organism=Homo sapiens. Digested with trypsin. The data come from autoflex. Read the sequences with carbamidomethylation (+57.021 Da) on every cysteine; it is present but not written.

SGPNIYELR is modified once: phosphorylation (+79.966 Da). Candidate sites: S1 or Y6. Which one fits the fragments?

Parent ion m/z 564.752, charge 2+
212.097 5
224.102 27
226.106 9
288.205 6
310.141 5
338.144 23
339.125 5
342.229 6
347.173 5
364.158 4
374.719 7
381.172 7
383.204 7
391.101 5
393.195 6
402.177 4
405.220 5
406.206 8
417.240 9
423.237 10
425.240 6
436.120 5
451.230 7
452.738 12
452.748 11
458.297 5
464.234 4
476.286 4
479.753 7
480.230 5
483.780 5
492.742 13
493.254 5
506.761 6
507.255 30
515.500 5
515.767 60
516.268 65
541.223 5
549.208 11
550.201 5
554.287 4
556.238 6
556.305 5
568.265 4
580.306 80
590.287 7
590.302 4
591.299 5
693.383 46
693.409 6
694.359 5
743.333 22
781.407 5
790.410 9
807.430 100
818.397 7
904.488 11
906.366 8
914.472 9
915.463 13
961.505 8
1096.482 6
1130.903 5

Site assignment: S1 (S[+79.9663]GPNIYELR). The ion evidence from y4 at 580.306, y5 at 693.383 and y6 at 807.430 matches a modified S1 and not a modification on Y6.

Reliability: almost certain
Assignments: y2 at 288.205, y3 at 417.240, y4 at 580.306, y5 at 693.383, y6 at 807.430, y7 at 904.488, y7²⁺ at 452.748, y8 at 961.505, b4 at 436.120, b5 at 549.208, y6-NH3 at 790.410, b3-H3PO4 at 224.102, b4-H3PO4 at 338.144, b5-H3PO4 at 451.230, b7-H3PO4 at 743.333, precursor-H3PO4²⁺ at 515.767, precursor-NH3²⁺ at 556.238, precursor-H3PO4²⁺ M+1 at 516.268